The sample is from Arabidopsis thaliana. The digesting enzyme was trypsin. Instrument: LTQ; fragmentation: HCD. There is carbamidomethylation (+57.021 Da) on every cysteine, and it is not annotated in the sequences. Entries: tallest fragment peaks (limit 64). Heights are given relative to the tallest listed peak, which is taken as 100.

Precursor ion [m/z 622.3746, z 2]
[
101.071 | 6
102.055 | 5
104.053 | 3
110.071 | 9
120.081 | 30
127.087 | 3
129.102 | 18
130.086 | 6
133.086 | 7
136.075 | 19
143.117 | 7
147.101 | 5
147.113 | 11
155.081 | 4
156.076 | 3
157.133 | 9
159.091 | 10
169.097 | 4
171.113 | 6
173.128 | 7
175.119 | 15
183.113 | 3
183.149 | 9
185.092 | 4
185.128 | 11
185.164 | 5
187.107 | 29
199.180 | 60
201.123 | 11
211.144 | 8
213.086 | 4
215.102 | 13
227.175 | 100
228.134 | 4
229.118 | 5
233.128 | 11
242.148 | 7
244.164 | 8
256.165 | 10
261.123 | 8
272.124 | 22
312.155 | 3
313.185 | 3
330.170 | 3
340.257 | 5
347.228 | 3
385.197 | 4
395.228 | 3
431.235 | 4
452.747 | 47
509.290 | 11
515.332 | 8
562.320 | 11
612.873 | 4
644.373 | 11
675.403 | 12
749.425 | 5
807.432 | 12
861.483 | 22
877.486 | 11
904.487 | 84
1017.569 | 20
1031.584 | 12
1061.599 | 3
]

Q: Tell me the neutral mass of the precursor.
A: 1242.735 Da = 2 × (m/z − 1.00728).

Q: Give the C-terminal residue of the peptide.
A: R = arginine.

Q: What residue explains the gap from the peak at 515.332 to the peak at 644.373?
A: The interval measures 129.041 and matches glutamate (E), residue mass 129.043.

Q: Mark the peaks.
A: 101.07 imm. Q, 102.06 imm. E, 136.08 imm. Y, 175.12 y1, 183.15 int(LP-CO), 199.18 a2, 211.14 int(LP), 227.18 b2, 228.13 int(QV), 233.13 int(PY-CO), 261.12 int(PY), 340.26 b3, 452.75 y7 2+, 509.29 y8 2+, 515.33 y4, 644.37 y5, 807.43 y6, 904.49 y7, 1017.57 y8

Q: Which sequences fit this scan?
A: ILLPYEQVLR
Match confidence: 0.99

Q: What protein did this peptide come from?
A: (thale cress) hypothetical protein (AT9943_LOCUS20275, A0A7G2FAW0), residues 273 to 282; number of other genes with the same peptide: 4.

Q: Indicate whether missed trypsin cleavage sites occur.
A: It has none.

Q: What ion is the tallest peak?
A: The peak at m/z 227.175 comes from b2, that is, the first 2 residues (IL), charge 1+.

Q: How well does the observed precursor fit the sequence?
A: +0.8 ppm, based on a calculated m/z of 622.3741.